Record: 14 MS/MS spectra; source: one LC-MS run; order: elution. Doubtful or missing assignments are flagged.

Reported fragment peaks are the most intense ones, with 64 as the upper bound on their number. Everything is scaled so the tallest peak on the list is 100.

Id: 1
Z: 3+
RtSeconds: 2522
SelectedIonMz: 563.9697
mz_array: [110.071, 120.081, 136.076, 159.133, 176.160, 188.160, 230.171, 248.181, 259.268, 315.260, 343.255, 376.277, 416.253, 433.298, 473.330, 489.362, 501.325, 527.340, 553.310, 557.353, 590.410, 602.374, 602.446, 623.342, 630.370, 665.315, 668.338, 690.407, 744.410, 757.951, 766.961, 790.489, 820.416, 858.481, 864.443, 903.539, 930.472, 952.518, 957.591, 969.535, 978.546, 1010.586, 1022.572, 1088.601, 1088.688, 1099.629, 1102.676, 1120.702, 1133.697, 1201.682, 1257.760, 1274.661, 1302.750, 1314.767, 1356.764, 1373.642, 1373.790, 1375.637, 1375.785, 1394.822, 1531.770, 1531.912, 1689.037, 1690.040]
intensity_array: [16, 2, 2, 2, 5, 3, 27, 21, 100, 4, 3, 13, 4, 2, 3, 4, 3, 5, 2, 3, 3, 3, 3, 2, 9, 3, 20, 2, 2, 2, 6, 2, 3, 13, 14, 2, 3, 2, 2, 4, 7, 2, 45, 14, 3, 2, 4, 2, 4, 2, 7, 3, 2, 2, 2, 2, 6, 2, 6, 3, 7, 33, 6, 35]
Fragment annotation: y1 +K[TMT6plex] (376.28), y2 +P (473.33), y7 (1022.57), y9 +HD (1274.66), b1 +[TMT6plex]-W (416.25), b2 +H (553.31), b3 +D (668.34), y3-NH3 (557.35), imm(H) (110.07), intact tag (230.17)
Peptide candidates:
1. [TMT6plex]-WHDPVTETPK[TMT6plex], carrying a sodium ion in place of a proton (+21.982 Da) at an undetermined site: 90%

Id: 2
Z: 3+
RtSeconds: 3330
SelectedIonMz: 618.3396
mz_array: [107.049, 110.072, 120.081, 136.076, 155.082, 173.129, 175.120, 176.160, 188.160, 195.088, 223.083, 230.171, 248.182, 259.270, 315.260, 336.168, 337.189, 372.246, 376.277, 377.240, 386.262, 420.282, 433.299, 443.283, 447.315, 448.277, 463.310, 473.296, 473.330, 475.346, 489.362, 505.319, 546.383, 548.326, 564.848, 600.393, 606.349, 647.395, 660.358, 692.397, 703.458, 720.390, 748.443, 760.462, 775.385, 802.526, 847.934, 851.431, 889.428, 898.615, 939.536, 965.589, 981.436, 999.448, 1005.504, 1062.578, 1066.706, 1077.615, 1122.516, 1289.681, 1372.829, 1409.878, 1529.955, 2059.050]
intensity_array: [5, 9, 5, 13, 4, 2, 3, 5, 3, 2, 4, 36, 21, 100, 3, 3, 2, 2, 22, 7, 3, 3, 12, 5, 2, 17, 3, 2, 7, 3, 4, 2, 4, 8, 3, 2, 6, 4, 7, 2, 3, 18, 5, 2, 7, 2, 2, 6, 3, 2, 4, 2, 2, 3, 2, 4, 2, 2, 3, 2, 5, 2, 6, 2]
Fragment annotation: y1 +K[TMT6plex] (376.28), y2 +G (433.30), y3 +D (548.33), y4 +V (647.40), y5 +T (748.44), b2 +[TMT6plex]-AA (372.25), b3 +A (443.28), b4 +Y (606.35), b5 +N (720.39), b6 +M (851.43), b8 +PG (1005.50), a5 (692.40), imm(Y) (136.08), intact tag (230.17)
Peptide candidates:
1. [TMT6plex]-AAAYNMPGVTVDGK[TMT6plex] picked at isotope +1: 99%
Chemical formula: C76[13C]8H136N18[15N]2O24S
Monoisotopic mass: 1850.9966 Da

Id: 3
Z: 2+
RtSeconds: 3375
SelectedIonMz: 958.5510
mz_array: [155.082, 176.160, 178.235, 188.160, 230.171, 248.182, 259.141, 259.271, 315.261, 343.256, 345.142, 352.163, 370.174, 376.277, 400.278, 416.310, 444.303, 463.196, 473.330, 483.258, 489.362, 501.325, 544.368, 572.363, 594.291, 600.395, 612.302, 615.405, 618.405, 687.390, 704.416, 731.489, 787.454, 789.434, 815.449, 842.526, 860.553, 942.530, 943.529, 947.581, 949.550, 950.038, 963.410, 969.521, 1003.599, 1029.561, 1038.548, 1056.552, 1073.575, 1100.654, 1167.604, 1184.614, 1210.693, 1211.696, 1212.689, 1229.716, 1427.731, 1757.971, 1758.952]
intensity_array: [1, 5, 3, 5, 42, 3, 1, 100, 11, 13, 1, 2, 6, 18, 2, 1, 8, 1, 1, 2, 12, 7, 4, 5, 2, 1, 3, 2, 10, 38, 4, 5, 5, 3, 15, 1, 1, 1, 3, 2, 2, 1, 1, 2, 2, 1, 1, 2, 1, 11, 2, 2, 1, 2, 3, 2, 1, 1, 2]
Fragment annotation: y1 +K[TMT6plex] (376.28), y2 +I (489.36), y3 +E (618.41), y4 +I (731.49), y7 +GSQ (1003.60), y8 +P (1100.65), b1 +[TMT6plex]-L (343.26), b2 +T (444.30), b3 +G (501.33), b4 +A (572.36), b5 +D (687.39), b6 +Q (815.45), b8 +PG (969.52), b9 +S (1056.55), b10 +Q (1184.61), y3-H2O (600.40), y5-NH3 (842.53), y9-H2O (1210.69), y9-NH3 (1211.70), b9-H2O (1038.55), a1 (315.26), a2 (416.31), a3 (473.33), a4 (544.37), a6 (787.45), int(PG) (155.08), int(TGAD) (345.14), int(QPGS) (370.17), int(PGSQI) (483.26), int(PGSQIE) (612.30), intact tag (230.17), y9-NH3 isotope (1212.69)
Peptide candidates:
1. [TMT6plex]-LTGADQPGSQIEIK[TMT6plex] picked at isotope +1: 99%
Chemical formula: C78[13C]8H145N19[15N]2O27
Monoisotopic mass: 1914.0828 Da

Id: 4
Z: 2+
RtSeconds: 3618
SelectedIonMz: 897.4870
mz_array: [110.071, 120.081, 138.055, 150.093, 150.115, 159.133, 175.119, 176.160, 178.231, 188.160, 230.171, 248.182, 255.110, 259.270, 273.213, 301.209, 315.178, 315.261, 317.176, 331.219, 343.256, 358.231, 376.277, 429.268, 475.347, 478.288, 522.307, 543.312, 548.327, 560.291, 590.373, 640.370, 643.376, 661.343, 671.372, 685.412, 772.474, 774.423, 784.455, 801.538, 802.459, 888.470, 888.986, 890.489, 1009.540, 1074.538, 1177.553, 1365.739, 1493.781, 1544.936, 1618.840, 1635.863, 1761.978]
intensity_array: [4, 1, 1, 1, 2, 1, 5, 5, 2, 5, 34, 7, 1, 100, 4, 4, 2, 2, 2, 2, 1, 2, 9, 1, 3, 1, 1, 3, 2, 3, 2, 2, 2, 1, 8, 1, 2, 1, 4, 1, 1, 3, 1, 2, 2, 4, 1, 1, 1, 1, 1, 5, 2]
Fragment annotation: y1 +K[TMT6plex] (376.28), y3 +GD (548.33), b1 +[TMT6plex]-T (331.22), b4 +GGD (560.29), b5 +T (661.34), b6 +L (774.42), b7 +N (888.47), b8 +W (1074.54), intact tag (230.17)
Peptide candidates:
1. [TMT6plex]-TGGDTLNWAVGDK[TMT6plex] picked at isotope +2: 90%
Chemical formula: C73[13C]8H128N18[15N]2O25
Monoisotopic mass: 1790.9569 Da
Probable co-eluting peptide: [TMT6plex]-AGANQIIGTSEFISR [z=2] - y1 (175.12), b2 (358.23), b3 (429.27), y4 (522.31), b4 (543.31), b5 (671.37), b6 (784.46), y9 (1009.54)

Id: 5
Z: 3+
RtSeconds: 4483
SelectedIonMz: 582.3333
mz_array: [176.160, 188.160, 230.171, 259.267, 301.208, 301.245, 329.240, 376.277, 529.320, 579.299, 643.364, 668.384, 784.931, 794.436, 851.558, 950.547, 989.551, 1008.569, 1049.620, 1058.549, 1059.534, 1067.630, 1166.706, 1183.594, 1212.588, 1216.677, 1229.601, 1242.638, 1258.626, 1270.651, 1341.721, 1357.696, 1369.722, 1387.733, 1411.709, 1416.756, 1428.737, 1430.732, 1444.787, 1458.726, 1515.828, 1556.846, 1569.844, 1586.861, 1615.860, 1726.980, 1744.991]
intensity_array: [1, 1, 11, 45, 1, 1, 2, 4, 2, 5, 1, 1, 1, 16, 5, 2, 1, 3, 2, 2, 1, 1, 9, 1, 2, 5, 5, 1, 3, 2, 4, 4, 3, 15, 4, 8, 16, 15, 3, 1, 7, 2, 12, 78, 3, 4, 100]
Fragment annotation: y1 +K[TMT6plex] (376.28), y8 (1067.63), y9 +V (1166.71), y11 +YD (1444.79), b1 +[TMT6plex]-A (301.21), b3 +YD (579.30), b10 (1270.65), b11 +V (1369.72), y8-H2O (1049.62), a11 (1341.72), parent (1744.99), intact tag (230.17)
Peptide candidates:
1. [TMT6plex]-AYDVSEAVALVK[TMT6plex] with a sodium ion in place of a proton (+21.982 Da); the site is not settled: 35%

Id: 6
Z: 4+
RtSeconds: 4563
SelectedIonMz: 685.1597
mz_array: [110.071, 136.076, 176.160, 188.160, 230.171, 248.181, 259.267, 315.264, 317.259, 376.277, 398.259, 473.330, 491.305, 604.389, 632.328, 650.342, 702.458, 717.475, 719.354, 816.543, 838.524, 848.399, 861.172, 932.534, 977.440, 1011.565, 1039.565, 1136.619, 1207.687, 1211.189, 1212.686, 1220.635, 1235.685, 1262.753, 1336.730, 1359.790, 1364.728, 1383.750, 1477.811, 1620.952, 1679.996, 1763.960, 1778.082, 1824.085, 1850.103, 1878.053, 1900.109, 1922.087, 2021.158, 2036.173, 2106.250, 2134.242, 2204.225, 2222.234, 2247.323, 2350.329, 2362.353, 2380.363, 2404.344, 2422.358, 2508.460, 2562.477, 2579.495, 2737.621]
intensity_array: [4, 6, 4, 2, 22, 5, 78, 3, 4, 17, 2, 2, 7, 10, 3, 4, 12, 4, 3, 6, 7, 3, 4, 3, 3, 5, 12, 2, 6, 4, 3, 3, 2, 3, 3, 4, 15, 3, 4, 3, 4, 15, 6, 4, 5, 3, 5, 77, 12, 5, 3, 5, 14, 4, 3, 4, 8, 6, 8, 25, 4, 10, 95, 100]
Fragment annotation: y1 +K[TMT6plex] (376.28), y2 +D (491.31), y3 +L (604.39), y4 +I (717.48), y5 +V (816.54), y9 (1262.75), y12 +TGK[TMT6plex] (1778.08), y14 +EE (2036.17), b2 +[TMT6plex]-K[TMT6plex]D (702.46), b11 (1922.09), b12 +V (2021.16), b13 +I (2134.24), b14 +L (2247.32), b15 +D (2362.35), a13 (2106.25), parent (2737.62), intact tag (230.17)
Peptide candidates:
1. [TMT6plex]-K[TMT6plex]DEETGK[TMT6plex]PLVDVILDK[TMT6plex] with a sodium ion in place of a proton (+21.982 Da) (unlocalised): 90%

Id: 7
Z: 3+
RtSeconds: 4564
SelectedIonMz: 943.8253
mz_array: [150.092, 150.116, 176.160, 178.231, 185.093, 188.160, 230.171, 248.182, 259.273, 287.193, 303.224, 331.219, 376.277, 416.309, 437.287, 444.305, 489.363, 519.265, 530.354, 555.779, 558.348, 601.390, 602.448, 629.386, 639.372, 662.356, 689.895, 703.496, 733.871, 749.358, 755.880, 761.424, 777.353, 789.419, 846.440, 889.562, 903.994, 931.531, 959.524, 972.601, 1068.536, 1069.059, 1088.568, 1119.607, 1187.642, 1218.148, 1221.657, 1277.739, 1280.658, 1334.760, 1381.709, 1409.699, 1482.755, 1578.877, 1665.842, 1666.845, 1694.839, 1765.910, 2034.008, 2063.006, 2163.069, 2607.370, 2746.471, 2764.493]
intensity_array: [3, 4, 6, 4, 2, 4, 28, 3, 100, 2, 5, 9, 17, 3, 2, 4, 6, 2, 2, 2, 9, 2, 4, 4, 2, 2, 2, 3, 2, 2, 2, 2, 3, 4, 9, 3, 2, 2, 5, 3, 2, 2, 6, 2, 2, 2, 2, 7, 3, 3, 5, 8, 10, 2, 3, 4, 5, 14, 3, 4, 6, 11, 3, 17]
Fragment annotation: none
Peptide candidates: no reliable match

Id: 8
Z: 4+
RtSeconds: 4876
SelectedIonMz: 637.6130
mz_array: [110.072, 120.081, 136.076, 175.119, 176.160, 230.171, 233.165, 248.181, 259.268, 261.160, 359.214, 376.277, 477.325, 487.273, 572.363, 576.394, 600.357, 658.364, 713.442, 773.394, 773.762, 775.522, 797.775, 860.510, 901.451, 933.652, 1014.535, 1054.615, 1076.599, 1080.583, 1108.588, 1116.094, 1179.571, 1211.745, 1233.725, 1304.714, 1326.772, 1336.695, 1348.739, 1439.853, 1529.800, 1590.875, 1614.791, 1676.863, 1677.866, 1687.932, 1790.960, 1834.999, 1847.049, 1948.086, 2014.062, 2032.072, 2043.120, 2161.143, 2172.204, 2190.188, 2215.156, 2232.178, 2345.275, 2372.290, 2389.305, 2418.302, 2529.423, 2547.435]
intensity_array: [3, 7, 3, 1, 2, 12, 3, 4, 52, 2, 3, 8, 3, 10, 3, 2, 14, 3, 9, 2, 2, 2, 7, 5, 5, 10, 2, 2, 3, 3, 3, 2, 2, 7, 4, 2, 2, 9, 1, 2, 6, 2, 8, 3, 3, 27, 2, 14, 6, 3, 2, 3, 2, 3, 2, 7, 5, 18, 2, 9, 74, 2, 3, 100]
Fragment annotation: y1 +K[TMT6plex] (376.28), y2 +T (477.33), y3 +V (576.39), y4 +K[TMT6plex] (933.65), y6 +YD (1211.75), y7 +D (1326.77), y8 +I (1439.85), y9 +E[Cation:Na] (1590.88), y10 +P (1687.93), y11 +F (1835.00), y12 +I (1948.09), b1 +[TMT6plex]-E (359.21), b2 +Q (487.27), b3 +L (600.36), b4 +I (713.44), b5 +F (860.51), b7 +PE[Cation:Na] (1108.59), b9 +ID (1336.70), b11 +YD (1614.79), y14-NH3 (2172.20), a3 (572.36), parent (2547.44), imm(F) (120.08), imm(Y) (136.08), intact tag (230.17)
Peptide candidates:
1. [TMT6plex]-EQLIFPEIDYDK[TMT6plex]VTK[TMT6plex] with a sodium ion in place of a proton (+21.982 Da) (unlocalised): 90%

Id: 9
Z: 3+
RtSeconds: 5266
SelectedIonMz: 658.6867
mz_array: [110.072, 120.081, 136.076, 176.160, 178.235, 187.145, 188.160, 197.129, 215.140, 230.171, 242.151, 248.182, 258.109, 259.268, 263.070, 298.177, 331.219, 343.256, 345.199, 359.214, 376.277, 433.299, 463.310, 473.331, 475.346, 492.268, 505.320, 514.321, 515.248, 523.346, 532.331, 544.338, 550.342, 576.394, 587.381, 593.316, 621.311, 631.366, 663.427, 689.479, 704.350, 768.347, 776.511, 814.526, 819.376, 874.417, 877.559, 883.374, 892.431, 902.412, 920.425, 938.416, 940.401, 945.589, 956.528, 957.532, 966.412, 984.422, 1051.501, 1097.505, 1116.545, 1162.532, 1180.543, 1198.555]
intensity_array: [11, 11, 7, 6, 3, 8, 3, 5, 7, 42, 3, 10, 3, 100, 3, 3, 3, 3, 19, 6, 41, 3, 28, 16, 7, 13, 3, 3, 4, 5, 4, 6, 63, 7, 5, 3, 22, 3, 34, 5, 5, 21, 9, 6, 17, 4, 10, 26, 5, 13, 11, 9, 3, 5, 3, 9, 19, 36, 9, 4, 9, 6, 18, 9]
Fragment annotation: y1 +K[TMT6plex] (376.28), y2 +S (463.31), y3 +S (550.34), y4 +L (663.43), y5 +L (776.51), y6 +T (877.56), b1 +[TMT6plex]-N[Deamidated] (345.20), b2 +F (492.27), b3 +E (621.31), b4 +M[Oxidation] (768.35), b5 +D (883.37), b6 +T (984.42), b7 +L (1097.51), b8 +T (1198.56), y3-H2O (532.33), b4-CH4SO (704.35), b5-CH4SO (819.38), b6-CH4SO (920.43), b6-H2O (966.41), b8-H2O (1180.54), a3 (593.32), int(TL-CO) (187.15), int(TL-H2O) (197.13), int(TL) (215.14), int(M[Oxidation]D) (263.07), imm(F) (120.08), intact tag (230.17)
Peptide candidates:
1. [TMT6plex]-N[Deamidated]FEM[Oxidation]DTLTLLSSK[TMT6plex]: 99%
Chemical formula: C81[13C]8H146N16[15N]2O29S
Monoisotopic mass: 1973.0433 Da

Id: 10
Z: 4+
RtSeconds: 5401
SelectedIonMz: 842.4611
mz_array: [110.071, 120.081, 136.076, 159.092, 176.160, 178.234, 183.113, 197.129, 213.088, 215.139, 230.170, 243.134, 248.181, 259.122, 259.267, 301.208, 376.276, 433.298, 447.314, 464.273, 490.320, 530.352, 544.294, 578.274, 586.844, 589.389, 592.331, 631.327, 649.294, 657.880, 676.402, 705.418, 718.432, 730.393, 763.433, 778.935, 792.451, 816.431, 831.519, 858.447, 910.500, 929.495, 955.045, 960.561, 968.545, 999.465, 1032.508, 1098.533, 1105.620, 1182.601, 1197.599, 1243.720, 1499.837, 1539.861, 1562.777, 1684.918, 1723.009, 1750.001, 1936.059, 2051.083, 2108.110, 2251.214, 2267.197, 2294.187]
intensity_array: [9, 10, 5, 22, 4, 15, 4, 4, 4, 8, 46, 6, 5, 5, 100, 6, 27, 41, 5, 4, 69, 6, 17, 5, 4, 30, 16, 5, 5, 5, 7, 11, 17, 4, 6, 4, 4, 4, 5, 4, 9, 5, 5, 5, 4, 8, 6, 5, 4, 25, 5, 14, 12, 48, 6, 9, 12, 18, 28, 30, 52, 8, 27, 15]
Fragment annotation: y1 +K[TMT6plex] (376.28), y2 +G (433.30), y3 +G (490.32), y4 +V (589.39), y5 +E (718.43), y6 +I (831.52), y7 +E (960.56), b1 +[TMT6plex]-A (301.21), b2 +Y (464.27), b3 +Q (592.33), b4 +I (705.42), b5 +S (792.45), b8 +QFD (1182.60), b9 +K[TMT6plex] (1539.86), b11 +PI (1750.00), b13 +GE (1936.06), b14 +N[Deamidated] (2051.08), b15 +G (2108.11), b16 +W (2294.19), int(IE-CO) (215.14), int(IE) (243.13), imm(F) (120.08), imm(Y) (136.08), imm(W) (159.09), intact tag (230.17)
Peptide candidates:
1. [TMT6plex]-AYQISQFDK[TMT6plex]PIGEN[Deamidated]GWIEIEVGGK[TMT6plex]: 95%
Chemical formula: C146[13C]12H243N32[15N]3O45
Monoisotopic mass: 3365.8116 Da

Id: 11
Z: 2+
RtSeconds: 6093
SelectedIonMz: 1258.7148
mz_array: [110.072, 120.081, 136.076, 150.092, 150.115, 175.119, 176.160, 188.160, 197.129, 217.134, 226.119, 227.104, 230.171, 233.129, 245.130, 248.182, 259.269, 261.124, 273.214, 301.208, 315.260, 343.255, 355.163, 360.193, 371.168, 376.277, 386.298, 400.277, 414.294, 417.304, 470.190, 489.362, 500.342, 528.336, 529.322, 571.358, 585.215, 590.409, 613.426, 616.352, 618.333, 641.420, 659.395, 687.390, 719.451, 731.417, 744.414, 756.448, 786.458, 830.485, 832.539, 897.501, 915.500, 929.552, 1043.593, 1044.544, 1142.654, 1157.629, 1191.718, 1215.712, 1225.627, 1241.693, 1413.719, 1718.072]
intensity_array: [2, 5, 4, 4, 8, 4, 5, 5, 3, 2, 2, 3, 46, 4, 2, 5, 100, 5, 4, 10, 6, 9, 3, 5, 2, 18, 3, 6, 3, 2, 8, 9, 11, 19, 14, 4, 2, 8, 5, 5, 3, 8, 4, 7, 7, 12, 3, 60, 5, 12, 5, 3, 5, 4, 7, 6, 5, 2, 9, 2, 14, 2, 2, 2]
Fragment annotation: y1 +K[TMT6plex] (376.28), y2 +I (489.36), y3 +T (590.41), y4 +E (719.45), y5 +L (832.54), y8 +PYV (1191.72), b1 +[TMT6plex]-L (343.26), b2 +G (400.28), b3 +Q (528.34), b4 +I (641.42), b5 +D (756.45), b9 (1225.63), a1 (315.26), a3 (500.34), a4 (613.43), int(PEQ) (355.16), int(VPY) (360.19), int(DPEQ) (470.19), imm(Y) (136.08), intact tag (230.17)
Peptide candidates:
1. [TMT6plex]-LGQIDPEQDVPYVLETIK[TMT6plex] picked at isotope +1: 99%
Chemical formula: C109[13C]8H189N23[15N]2O35
Monoisotopic mass: 2514.3987 Da

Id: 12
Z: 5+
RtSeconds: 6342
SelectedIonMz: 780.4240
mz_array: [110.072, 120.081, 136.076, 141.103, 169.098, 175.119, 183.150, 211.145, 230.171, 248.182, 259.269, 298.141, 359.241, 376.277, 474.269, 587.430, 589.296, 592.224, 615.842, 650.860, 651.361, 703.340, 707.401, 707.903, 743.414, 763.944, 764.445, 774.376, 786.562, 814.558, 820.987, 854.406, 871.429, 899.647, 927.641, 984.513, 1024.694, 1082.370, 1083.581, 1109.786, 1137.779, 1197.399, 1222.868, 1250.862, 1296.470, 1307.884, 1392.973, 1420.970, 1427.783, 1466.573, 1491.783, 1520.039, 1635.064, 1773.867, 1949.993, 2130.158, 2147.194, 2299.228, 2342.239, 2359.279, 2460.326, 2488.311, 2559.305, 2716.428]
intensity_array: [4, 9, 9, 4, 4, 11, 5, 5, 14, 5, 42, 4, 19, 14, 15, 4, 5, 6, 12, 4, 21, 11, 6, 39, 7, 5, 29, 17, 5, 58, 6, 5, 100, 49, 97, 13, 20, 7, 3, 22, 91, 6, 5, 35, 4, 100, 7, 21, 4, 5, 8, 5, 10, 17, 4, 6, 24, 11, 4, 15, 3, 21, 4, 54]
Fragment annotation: y1 +R (175.12), y3 +AI (359.24), y4 +D (474.27), y5 +D (589.30), y6 +N (703.34), y7 +A (774.38), y8 +P (871.43), y9 +I (984.51), y10 +V (1083.58), b1 +[TMT6plex]-K[TMT6plex] (587.43), b3 +LN (814.56), b4 +I (927.64), b5 +P (1024.69), b6 +I (1137.78), b7 +I (1250.86), b8 +G (1307.88), b9 +I (1420.97), b10 +V (1520.04), b11 +D (1635.06), b15 (2147.19), b17 +PD (2359.28), b18 +E (2488.31), b20 +ID (2716.43), y8-NH3 (854.41), b15-NH3 (2130.16), b17-NH3 (2342.24), a3 (786.56), a4 (899.65), a6 (1109.79), a7 (1222.87), a9 (1392.97), a18 (2460.33), int(PA-CO) (141.10), int(PA) (169.10), int(IP-CO) (183.15), int(IP) (211.15), intact tag (230.17)
Peptide candidates:
1. [TMT6plex]-K[TMT6plex]LNIPIIGIVDTNC[Carbamidomethyl]DPDEIDVVIPANDDAIR with a sodium ion in place of a proton (+21.982 Da) (unlocalised): 90%

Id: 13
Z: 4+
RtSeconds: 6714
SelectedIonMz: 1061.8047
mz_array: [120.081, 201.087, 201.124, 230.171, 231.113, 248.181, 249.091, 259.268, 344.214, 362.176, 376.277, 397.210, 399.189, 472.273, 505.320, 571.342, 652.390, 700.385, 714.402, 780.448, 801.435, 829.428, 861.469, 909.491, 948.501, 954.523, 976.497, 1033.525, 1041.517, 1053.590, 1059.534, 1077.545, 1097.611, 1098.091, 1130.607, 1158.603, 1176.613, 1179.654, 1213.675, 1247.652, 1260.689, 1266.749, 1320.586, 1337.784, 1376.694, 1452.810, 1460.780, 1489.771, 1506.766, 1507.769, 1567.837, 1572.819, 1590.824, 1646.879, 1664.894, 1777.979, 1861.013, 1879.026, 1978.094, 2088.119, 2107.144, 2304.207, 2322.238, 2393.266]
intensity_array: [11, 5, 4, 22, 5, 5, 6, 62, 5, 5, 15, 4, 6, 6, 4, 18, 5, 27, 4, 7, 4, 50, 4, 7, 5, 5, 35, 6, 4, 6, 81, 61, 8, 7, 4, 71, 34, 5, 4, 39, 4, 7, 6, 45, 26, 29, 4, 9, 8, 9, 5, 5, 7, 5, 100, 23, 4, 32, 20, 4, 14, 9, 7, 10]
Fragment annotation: y1 +K[TMT6plex] (376.28), y2 +E (505.32), y3 +F (652.39), y4 +Q (780.45), y5 +E (909.49), y6 +K[TMT6plex] (1266.75), y7 +A (1337.78), y8 +D (1452.81), y9 +D (1567.84), y10 +P (1664.89), y11 +L (1777.98), y12 +T (1879.03), y13 +V (1978.09), y14 +E (2107.14), y16 +QS (2322.24), y17 +A (2393.27), b1 +[TMT6plex]-N (344.21), b3 +AG (472.27), b4 +V (571.34), b5 +E (700.39), b6 +E (829.43), b7 +F (976.50), b8 +T (1077.55), b9 +V (1176.61), b10 +A (1247.65), b11 +E (1376.69), b12 +L (1489.77), b13 +T (1590.82), y10-H2O (1646.88), y12-H2O (1861.01), y16-H2O (2304.21), b8-H2O (1059.53), b9-H2O (1158.60), b13-H2O (1572.82), a6 (801.44), a7 (948.50), int(AE) (201.09), int(TV) (201.12), int(TM[Oxidation]) (249.09), int(LTM[Oxidation]) (362.18), imm(F) (120.08), intact tag (230.17)
Peptide candidates:
1. [TMT6plex]-NAGVEEFTVAELTM[Oxidation]LAQSEVTLPDDAK[TMT6plex]EQFEK[TMT6plex] picked at isotope +1: 98%
Chemical formula: C178[13C]12H303N40[15N]3O63S
Monoisotopic mass: 4242.1862 Da

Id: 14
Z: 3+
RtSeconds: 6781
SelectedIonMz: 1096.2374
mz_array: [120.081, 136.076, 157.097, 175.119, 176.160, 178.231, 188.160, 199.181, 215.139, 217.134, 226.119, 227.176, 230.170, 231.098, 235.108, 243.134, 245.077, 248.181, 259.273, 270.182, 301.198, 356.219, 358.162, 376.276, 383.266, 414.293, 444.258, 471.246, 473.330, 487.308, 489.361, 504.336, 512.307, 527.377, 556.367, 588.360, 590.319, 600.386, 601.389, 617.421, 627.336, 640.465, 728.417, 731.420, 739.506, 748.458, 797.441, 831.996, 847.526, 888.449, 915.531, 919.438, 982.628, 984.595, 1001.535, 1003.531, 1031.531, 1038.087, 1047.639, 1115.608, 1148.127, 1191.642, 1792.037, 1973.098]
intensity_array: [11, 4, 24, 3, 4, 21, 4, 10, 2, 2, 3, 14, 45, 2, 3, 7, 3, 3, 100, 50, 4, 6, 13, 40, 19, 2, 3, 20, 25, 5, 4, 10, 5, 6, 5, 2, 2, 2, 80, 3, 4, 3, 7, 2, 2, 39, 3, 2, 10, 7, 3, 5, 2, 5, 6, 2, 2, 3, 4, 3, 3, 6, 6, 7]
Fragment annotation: y1 +K[TMT6plex] (376.28), y2 +P (473.33), y3 +D (588.36), b3 +[TMT6plex]-NVL (556.37), b5 +GD (728.42), b6 +C[Carbamidomethyl] (888.45), b7 +L (1001.54), imm(F) (120.08), imm(Y) (136.08), intact tag (230.17)
Peptide candidates:
1. [TMT6plex]-NVLGDC[Carbamidomethyl]LLTEALN[Deamidated]GFEFALYDIDPK[TMT6plex]: 55%

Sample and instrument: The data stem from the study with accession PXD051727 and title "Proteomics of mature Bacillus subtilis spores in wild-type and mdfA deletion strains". Species of origin: Bacillus subtilis PY79. Experimental condition: strain: PY79; material: mature spores; extract: high pH reversed-phase peptide fraction; fraction: 4. The digestion used trypsin. For these measurements the instrument was Orbitrap Fusion.